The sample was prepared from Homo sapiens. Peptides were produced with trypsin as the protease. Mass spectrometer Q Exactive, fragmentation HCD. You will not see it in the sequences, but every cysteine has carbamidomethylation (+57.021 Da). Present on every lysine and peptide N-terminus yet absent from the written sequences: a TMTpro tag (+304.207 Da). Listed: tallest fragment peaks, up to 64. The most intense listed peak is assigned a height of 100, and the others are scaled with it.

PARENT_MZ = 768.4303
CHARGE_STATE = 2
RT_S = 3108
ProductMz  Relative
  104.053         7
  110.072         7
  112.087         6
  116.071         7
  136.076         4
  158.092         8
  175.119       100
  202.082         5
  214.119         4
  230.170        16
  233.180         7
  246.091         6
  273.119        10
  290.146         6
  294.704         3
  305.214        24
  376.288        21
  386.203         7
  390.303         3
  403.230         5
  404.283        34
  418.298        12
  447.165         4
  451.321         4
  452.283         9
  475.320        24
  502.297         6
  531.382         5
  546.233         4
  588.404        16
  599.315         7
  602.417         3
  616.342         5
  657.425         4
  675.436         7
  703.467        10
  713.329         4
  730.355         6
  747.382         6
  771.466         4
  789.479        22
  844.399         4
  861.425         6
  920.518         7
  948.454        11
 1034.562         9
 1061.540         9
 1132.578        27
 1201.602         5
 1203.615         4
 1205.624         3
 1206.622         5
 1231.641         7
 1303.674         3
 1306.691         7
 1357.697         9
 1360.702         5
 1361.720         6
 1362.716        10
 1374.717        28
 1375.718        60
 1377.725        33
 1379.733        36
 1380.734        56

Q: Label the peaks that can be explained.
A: y1 at 175.119 | b1 at 404.283 | y10 at 1132.578 | cleaved tag at 305.214 | b2 at 475.320 | b5 at 789.479 | a1 at 376.288 | b3 at 588.404 | y8 at 948.454 | y2-NH3 at 273.119 | y9 at 1061.540 | b7 at 1034.562 | y1-NH3 at 158.092 | b4 at 675.436 | y5-NH3 at 599.315 | y3-NH3 at 386.203 | imm(M) at 104.053 | b6 at 920.518 | imm(R-NH3) at 112.087 | int NM at 246.091 | y6 at 747.382 | y7 at 861.425 | y2 at 290.146 | y6-NH3 at 730.355 | y4 at 502.297 | y5 at 616.342 | int SN at 202.082 | y3 at 403.230 | y7-NH3 at 844.399 | int SNMN at 447.165 | int NV at 214.119 | b4-H2O at 657.425 | b5-H2O at 771.466

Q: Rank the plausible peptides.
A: VALSNMNVIDR, probability 0.99

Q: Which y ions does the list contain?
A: y1, y2, y3, y4, y5, y6, y7, y8, y9 and y10.

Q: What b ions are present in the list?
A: b1, b2, b3, b4, b5, b6 and b7.